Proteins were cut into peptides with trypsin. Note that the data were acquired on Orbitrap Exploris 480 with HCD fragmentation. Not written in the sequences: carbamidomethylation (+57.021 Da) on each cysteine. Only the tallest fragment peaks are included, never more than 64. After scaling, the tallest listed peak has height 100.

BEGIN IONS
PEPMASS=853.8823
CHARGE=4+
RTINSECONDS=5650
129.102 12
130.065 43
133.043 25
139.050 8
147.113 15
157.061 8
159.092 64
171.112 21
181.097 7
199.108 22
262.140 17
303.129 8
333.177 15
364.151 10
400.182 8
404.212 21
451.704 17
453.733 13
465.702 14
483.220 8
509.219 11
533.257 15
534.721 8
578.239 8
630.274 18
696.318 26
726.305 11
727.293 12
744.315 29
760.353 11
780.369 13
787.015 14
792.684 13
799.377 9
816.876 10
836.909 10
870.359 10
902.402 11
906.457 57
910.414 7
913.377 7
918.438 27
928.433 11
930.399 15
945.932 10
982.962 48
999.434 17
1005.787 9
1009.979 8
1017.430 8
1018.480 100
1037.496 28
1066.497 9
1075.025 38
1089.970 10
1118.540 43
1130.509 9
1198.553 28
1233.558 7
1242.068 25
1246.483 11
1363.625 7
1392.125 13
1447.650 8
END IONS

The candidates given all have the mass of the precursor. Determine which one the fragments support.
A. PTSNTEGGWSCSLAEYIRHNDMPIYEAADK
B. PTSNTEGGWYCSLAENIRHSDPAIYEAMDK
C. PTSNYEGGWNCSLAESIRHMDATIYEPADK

Answer: A
Ion types: b and y; matched: 29 for A, 13 for B and 5 for C.

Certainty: 0.99
Peaks accounted for:
ion	m/z
y1	147.113
y2	262.140
y3	333.177
y4	404.212
y5	533.257
y6	696.318
y8	906.457
y8(2+)	453.733
y9	1037.496
y13(2+)	780.369
y14(2+)	836.909
y15(2+)	918.438
y16(2+)	982.962
y17(2+)	1018.480
y18(2+)	1075.025
y19(2+)	1118.540
y20(2+)	1198.553
y20(3+)	799.377
y21(2+)	1242.068
y23(2+)	1363.625
y24(2+)	1392.125
y24(3+)	928.433
b2	199.108
b4	400.182
b6	630.274
b8	744.315
b9	930.399
b10	1017.430
b21(3+)	792.684
y1-H2O	129.102
y17-NH3(2+)	1009.979
y21-NH3(2+)	1233.558
y25-H2O(2+)	1447.650
b2-H2O	181.097
b5-H2O	483.220
b8-H2O	726.305
b8-NH3	727.293
b9-NH3	913.377
b12-H2O	1246.483
a2	171.112
a9	902.402
int(TSN)	303.129
int(AEY)	364.151
imm. C(cam)	133.043
imm. W	159.092